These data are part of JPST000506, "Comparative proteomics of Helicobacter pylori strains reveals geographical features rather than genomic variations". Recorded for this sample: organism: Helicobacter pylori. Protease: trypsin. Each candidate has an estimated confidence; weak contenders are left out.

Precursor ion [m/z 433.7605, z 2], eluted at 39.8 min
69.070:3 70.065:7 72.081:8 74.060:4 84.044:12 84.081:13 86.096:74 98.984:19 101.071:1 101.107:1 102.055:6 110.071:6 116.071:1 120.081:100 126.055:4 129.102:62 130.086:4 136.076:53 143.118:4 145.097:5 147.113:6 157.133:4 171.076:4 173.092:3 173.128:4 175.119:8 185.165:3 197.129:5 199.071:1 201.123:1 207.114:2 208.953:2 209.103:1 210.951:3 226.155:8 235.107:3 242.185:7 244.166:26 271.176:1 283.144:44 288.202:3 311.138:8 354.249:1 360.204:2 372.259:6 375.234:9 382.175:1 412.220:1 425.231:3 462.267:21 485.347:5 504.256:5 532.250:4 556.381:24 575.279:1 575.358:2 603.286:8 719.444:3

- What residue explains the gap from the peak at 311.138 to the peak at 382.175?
  Gap of 71.037 observed, consistent with residue mass 71.037 for alanine (A).

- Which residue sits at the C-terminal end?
  Lysine [K].

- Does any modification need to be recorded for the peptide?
  No modification to report.

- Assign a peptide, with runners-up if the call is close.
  {"FYALKPK": 0.99}

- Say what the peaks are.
  y1 at 147.11; y2 at 244.17; y3 at 372.26; y4 at 485.35; y5 at 556.38; y6 at 719.44; b2 at 311.14; b3 at 382.18; y1-H2O at 129.10; y1-NH3 at 130.09; y2-H2O at 226.16; y3-H2O at 354.25; a2 at 283.14; int(YA-CO) at 207.11; int(YA) at 235.11; int(LK) at 242.19; immonium P at 70.07; immonium K-NH3 at 84.08; immonium L/I at 86.10; immonium K at 101.11; immonium F at 120.08; immonium Y at 136.08

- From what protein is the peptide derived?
  Threonine synthase (thrC, O24924, Helicobacter pylori), residues 350 to 356.

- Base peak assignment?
  m/z 120.081 is immonium F: the immonium ion of phenylalanine.

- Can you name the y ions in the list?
  y1, y2, y3, y4, y5 and y6.

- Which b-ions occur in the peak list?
  b2 and b3.